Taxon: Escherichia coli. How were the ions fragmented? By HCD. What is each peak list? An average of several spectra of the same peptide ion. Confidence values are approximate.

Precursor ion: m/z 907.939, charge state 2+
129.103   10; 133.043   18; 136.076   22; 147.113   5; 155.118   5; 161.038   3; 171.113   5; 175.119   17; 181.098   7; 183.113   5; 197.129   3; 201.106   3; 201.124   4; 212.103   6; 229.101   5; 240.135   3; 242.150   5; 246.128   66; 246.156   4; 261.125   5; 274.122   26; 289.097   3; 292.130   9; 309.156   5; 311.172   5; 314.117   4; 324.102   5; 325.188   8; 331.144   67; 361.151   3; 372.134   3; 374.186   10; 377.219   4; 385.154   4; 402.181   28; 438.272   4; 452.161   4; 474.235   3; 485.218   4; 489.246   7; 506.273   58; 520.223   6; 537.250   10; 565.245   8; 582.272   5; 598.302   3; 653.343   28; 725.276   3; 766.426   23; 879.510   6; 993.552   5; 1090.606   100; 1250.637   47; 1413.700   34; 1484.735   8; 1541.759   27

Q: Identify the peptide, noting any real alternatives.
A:
1) C[+57.0215]LGAYC[+57.0215]PNILFPYAR (99%)

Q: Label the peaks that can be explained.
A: 175.119 = y1 | 246.156 = y2 | 506.273 = y4 | 653.343 = y5 | 766.426 = y6 | 879.510 = y7 | 993.552 = y8 | 1090.606 = y9 | 1250.637 = y10 | 1413.700 = y11 | 1484.735 = y12 | 1541.759 = y13 | 274.122 = b2 | 331.144 = b3 | 402.181 = b4 | 565.245 = b5 | 725.276 = b6 | 489.246 = y4-17 | 133.043 = a1 | 246.128 = a2 | 374.186 = a4 | 537.250 = a5 | 171.113 = int. LG | 212.103 = int. PN | 242.150 = int. LGA | 261.125 = int. PY | 292.130 = int. GAY | 324.102 = int. YC[+57.0215] | 325.188 = int. PNI | 372.134 = int. C[+57.0215]PN | 438.272 = int. PNIL | 452.161 = int. GAYC[+57.0215] | 485.218 = int. C[+57.0215]PNI | 136.076 = imm(Y)

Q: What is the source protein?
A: Protein-export protein SecB (secB, P0AG86), residues 97 to 111.